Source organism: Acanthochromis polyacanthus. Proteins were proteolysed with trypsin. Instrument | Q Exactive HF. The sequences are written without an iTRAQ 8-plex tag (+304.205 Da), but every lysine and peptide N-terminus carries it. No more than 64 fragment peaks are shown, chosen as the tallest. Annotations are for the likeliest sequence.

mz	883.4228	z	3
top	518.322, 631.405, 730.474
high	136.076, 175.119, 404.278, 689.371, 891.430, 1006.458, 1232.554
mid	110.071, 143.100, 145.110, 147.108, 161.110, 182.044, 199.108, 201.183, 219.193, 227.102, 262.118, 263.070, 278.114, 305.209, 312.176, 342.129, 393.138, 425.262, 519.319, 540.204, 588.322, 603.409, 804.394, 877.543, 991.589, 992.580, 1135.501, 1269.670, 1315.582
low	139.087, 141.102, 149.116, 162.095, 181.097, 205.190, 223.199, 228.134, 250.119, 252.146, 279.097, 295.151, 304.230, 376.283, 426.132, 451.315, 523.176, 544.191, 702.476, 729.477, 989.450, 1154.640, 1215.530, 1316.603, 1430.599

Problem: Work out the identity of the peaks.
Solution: 175.12 [y1], 312.18 [y2], 425.26 [y3], 588.32 [y4], 689.37 [y5], 804.39 [y6], 891.43 [y7], 1006.46 [y8], 1135.50 [y9], 1232.55 [y10], 404.28 [b1], 518.32 [b2], 631.41 [b3], 730.47 [b4], 877.54 [b5], 991.59 [b6], 1154.64 [b7], 1269.67 [b8], 295.15 [y2-NH3], 1215.53 [y10-NH3], 1315.58 [y11-CH4SO], 376.28 [a1], 603.41 [a3], 702.48 [a4], 199.11 [internal-PE-CO], 227.10 [internal-PE], 228.13 [internal-NI], 250.12 [internal-NY-CO], 262.12 [internal-FN], 263.07 [internal-DM[+15.9949]], 278.11 [internal-NY], 279.10 [internal-YD], 342.13 [internal-PED], 393.14 [internal-NYD], 426.13 [internal-YDM[+15.9949]], 540.20 [internal-FNYD], 544.19 [internal-PEDSD], 110.07 [H immonium], 136.08 [Y immonium], 305.21 [cleaved tag]

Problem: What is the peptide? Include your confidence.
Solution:
- VNIVFNYDM[+15.9949]PEDSDTYLHR	secure

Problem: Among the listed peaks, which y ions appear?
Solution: y1, y2, y3, y4, y5, y6, y7, y8, y9 and y10.

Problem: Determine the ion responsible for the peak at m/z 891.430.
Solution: m/z 891.430 is y7: the last 7 residues (SDTYLHR), charge 1+.